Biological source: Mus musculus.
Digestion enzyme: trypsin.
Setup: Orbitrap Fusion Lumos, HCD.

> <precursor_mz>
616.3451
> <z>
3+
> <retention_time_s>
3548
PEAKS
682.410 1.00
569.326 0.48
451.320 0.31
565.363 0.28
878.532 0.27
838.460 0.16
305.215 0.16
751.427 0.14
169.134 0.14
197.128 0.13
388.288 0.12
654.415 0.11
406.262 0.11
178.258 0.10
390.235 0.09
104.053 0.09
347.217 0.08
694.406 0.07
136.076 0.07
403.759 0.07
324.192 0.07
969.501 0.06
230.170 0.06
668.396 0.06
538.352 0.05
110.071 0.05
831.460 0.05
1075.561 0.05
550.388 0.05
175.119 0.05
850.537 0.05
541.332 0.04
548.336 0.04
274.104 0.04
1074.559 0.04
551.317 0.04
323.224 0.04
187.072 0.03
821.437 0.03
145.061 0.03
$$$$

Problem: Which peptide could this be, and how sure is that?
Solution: [TMTpro]-TYIPVMSGENK[TMTpro] (prob. 0.99)

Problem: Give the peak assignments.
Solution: 682.410: b(3), 569.326: b(2), 451.320: y(1), 565.363: y(2), 878.532: b(5), 838.460: y(5), 305.215: intact tag, 751.427: y(4), 169.134: internal-PV-CO, 197.128: internal-PV, 654.415: a(3), 406.262: b(1), 104.053: immonium M, 694.406: y(3), 136.076: immonium Y, 969.501: y(6), 850.537: a(5), 541.332: a(2), 548.336: y(2)-NH3, 274.104: internal-SGE, 551.317: b(2)-H2O, 187.072: internal-GE, 821.437: y(5)-NH3, 145.061: internal-SG

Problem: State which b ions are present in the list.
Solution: b1, b2, b3 and b5.

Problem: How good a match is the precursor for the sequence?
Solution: The m/z should be 616.3458 in theory, so the error is -1.1 ppm.